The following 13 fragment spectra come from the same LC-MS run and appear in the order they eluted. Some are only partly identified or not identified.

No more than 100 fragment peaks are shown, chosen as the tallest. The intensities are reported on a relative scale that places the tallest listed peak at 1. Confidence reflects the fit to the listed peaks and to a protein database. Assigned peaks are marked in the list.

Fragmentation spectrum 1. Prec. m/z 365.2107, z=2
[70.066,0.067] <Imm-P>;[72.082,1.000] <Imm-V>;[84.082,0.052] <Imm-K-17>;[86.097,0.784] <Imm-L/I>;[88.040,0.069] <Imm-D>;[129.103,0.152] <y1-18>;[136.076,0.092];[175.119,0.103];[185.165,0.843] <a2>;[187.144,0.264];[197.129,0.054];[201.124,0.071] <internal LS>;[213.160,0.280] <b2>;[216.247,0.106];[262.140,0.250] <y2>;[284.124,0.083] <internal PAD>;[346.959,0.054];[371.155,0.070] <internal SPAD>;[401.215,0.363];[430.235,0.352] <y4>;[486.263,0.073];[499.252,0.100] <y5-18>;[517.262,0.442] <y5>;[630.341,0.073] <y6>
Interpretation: VLSPADK
Match confidence: 80%

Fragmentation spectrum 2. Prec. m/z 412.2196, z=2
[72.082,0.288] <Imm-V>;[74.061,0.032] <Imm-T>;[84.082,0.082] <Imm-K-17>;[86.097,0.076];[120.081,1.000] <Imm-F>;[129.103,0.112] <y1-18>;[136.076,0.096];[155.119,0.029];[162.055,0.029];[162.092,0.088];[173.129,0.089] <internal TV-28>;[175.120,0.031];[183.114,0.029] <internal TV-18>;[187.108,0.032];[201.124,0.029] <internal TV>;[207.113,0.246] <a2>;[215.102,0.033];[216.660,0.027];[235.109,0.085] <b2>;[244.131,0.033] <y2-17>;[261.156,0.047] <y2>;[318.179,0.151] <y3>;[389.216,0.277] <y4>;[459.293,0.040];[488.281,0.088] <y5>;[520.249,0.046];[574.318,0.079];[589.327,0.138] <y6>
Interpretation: FSTVAGNK
Match confidence: 90%
Chemical formula: C36H58N10O12; Matched intensity: 82%

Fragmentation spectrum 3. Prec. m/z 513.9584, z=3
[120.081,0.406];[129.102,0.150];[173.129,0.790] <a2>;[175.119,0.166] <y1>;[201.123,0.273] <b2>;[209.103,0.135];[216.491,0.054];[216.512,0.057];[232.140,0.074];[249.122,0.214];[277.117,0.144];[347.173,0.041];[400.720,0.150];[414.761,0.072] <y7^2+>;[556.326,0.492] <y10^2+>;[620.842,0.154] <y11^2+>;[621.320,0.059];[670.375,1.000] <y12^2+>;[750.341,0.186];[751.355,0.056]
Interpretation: TVVEPADRNAAIKR
Match confidence: 90%
Chemical formula: C65H114N22O21; Matched intensity: 63%

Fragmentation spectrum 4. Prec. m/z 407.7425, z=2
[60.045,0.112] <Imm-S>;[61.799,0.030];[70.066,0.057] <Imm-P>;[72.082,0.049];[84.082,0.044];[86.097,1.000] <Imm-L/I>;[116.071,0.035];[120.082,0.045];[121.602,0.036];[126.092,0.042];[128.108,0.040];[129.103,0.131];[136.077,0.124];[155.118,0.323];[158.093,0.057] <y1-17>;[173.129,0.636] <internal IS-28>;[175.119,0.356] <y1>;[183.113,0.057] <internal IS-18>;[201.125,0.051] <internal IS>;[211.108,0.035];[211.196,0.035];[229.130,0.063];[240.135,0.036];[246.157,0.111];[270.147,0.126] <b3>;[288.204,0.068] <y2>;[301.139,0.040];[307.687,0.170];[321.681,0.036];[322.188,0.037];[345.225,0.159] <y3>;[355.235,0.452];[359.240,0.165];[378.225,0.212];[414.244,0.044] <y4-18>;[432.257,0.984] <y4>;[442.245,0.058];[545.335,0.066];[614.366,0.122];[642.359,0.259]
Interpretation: TPAISGLR
Match confidence: 80%

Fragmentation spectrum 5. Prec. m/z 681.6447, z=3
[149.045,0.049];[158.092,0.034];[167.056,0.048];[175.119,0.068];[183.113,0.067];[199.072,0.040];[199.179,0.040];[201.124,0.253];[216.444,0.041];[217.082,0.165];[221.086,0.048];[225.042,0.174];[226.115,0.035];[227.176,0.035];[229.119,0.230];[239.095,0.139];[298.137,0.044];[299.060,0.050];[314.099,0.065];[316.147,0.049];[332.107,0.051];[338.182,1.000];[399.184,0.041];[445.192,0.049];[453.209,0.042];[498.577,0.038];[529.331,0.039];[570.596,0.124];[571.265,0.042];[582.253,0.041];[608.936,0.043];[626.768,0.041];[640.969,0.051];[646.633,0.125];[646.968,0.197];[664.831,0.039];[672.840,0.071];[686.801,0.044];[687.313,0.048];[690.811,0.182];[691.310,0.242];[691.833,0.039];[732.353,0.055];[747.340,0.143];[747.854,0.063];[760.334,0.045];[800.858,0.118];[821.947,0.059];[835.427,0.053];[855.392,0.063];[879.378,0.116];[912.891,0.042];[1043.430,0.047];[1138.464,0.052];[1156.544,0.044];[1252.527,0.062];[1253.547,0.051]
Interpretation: no reliable match

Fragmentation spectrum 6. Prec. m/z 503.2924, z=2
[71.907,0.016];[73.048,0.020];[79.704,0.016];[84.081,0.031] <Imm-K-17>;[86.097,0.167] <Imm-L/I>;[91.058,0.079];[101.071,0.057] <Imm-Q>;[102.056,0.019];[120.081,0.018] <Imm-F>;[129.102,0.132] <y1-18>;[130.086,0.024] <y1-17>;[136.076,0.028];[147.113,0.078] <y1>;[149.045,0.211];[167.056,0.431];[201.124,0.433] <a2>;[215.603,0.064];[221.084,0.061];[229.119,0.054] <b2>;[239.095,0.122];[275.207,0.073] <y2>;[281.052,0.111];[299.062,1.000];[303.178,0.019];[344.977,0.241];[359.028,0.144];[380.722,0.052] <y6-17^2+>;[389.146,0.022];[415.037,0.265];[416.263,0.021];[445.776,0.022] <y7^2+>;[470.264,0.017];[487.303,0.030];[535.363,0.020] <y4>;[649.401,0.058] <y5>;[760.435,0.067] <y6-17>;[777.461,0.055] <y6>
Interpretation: DLQNFLKK
Match confidence: 95%
Chemical formula: C46H76N12O13; Matched intensity: 31%

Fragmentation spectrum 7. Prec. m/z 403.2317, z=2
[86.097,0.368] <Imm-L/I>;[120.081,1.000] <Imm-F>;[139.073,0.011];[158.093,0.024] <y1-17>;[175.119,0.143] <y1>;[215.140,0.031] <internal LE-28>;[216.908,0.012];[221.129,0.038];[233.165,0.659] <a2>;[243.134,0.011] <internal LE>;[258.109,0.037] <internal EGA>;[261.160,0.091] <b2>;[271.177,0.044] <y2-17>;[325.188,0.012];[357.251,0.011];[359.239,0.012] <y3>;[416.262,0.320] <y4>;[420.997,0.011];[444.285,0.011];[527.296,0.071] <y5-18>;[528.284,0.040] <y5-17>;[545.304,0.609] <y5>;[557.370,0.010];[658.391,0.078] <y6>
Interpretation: FLEGALR
Match confidence: 90%
Chemical formula: C37H60N10O10; Matched intensity: 97%

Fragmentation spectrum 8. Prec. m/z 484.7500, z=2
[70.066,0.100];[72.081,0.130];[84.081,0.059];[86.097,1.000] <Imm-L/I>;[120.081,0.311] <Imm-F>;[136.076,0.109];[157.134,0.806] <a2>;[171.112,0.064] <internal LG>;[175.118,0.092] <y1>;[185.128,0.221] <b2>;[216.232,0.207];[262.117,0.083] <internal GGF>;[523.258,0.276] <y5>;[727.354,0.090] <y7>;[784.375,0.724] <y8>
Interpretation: ALGGFGFGSR
Match confidence: 75%

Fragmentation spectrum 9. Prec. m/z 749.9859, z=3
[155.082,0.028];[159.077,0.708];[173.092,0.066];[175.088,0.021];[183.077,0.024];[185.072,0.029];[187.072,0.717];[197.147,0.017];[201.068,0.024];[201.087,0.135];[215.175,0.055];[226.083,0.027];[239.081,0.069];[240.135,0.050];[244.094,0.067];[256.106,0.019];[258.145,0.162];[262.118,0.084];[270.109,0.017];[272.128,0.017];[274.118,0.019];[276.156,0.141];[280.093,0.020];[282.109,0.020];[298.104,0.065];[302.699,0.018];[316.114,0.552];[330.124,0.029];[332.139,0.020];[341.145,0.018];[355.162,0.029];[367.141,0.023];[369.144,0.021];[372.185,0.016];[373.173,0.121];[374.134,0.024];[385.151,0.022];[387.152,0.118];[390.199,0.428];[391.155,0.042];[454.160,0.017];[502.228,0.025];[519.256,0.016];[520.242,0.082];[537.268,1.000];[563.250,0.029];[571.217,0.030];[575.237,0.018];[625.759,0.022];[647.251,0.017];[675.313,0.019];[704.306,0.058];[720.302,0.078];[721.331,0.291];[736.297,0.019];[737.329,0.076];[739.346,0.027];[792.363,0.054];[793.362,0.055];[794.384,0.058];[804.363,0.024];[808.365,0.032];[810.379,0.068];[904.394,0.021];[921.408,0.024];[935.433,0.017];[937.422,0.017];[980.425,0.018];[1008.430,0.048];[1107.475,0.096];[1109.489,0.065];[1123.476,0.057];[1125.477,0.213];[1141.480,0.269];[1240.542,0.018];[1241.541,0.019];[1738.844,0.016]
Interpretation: unknown

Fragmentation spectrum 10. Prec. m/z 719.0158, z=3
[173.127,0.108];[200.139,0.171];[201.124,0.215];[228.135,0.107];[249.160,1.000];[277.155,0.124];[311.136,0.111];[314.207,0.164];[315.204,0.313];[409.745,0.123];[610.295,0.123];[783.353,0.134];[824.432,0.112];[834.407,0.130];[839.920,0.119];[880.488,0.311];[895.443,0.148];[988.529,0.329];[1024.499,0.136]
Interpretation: not identified

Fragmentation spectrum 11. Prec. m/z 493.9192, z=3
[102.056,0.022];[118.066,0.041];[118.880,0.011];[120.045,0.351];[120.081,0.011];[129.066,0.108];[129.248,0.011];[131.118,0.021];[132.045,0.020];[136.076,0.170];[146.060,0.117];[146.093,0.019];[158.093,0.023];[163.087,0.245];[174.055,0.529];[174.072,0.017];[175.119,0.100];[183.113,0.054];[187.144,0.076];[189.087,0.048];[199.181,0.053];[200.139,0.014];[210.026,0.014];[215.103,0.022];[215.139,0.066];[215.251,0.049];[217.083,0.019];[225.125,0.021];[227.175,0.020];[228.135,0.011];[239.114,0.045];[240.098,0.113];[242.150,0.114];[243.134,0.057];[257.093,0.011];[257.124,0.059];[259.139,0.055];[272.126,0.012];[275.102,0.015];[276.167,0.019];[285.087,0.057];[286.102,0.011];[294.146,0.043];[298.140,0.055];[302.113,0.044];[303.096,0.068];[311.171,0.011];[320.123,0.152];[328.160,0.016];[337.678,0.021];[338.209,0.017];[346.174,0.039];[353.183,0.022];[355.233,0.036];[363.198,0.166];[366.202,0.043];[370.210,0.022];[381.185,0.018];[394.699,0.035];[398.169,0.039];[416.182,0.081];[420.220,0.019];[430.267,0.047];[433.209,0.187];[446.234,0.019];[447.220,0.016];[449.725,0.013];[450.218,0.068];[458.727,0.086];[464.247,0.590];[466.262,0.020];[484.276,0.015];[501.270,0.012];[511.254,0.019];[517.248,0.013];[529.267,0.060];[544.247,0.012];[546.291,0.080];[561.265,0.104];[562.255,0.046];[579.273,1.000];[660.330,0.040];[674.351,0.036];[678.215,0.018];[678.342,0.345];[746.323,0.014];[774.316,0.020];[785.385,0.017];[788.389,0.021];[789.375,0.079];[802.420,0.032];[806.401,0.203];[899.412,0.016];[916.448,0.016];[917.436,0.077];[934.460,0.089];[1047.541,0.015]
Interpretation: unassigned

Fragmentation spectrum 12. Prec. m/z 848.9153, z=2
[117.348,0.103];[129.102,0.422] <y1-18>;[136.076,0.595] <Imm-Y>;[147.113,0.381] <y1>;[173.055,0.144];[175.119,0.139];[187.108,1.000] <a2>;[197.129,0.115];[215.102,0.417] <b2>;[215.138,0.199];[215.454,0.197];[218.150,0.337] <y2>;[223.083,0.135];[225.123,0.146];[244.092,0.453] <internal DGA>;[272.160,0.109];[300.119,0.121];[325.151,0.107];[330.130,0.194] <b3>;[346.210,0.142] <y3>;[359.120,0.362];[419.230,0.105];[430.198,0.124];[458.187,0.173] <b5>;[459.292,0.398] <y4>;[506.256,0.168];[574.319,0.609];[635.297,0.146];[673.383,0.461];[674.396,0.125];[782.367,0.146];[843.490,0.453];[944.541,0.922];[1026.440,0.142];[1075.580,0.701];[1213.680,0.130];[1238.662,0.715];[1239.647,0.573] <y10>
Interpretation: DVDGAYM[Oxidation]NKVELQAK
Match confidence: 95%
Chemical formula: C72H117N19O26S; Matched intensity: 43%

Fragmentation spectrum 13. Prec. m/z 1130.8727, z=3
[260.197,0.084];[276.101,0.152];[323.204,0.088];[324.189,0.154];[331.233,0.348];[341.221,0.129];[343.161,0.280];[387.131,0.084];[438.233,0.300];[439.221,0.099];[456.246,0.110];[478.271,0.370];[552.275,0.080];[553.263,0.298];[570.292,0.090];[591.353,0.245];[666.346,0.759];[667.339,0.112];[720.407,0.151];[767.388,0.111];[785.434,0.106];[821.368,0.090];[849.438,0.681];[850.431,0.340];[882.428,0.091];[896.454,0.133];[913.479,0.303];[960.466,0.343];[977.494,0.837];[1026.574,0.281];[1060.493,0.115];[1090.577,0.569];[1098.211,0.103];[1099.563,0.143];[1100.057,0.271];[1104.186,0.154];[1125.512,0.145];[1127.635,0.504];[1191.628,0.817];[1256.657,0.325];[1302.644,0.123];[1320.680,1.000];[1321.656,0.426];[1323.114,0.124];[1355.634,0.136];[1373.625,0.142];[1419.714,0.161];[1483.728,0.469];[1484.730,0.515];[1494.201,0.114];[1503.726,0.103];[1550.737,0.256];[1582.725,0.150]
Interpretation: no confident match

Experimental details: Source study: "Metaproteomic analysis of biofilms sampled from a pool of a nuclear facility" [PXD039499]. The sample: organism: biofilm bacterial community (Sphingomonas, Caulobacter, Acidovorax); material: biofilm scraped from pool wall; setting: storage pool for radioactive materials in a nuclear facility. Enzyme: trypsin. Spectra were acquired on Q Exactive HF.